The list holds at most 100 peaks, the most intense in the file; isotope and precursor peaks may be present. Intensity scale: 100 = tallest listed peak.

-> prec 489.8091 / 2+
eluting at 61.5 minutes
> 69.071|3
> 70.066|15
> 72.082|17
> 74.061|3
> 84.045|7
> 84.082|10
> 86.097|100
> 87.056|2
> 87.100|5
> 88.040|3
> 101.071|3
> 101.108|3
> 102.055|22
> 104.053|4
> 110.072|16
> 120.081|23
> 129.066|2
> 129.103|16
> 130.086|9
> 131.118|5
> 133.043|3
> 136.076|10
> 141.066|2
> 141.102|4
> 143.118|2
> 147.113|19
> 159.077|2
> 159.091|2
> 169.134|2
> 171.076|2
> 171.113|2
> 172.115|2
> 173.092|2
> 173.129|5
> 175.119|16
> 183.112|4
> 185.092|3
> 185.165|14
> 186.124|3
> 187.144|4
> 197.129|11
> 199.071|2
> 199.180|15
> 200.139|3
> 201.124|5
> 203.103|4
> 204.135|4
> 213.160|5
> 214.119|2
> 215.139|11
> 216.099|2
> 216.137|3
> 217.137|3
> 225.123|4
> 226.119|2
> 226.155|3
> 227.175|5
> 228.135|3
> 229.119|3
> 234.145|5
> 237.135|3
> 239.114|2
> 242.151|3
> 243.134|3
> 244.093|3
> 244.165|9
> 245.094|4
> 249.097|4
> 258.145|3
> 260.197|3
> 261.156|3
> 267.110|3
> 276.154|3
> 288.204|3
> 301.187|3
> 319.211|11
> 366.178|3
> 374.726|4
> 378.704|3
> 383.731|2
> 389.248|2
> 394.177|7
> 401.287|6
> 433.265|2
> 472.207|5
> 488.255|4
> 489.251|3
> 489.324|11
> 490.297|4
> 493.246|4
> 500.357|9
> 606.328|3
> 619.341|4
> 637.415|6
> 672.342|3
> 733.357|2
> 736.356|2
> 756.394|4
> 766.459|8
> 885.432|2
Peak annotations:
y1 +R 175.119
y2 +L 288.204
y3 +L 401.287
y4 +V 500.357
y5 +H 637.415
y5^2 319.211
y6 +E 766.459
y6^2 383.731
y7^2 +V 433.265
b2 +LV 213.160
y6-18^2 374.726
a2 185.165
int(VEH) 366.178
V immonium 72.082
E-18 immonium 84.045
L/I immonium 86.097
E immonium 102.055
H immonium 110.072
L/I immonium M+1 87.100
Peptide: LVEHVLLR, probability 99%
Elemental formula: C45H79N13O11; Calculated mass: 977.6022 Da; Precursor error: +1.5 ppm; Share of listed intensity explained: 41%; Protein: Laminin subunit alpha lam-3 (lam-3, G5ECE3); Protein's organism: Caenorhabditis elegans; Neutral mass: 977.604 Da; Order not fixed by the main ion series: none

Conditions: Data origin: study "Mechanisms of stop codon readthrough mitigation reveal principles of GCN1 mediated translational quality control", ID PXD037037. The study covers Caenorhabditis elegans and Homo sapiens. Digestion enzyme: trypsin. These are HCD spectra acquired on Q Exactive HF.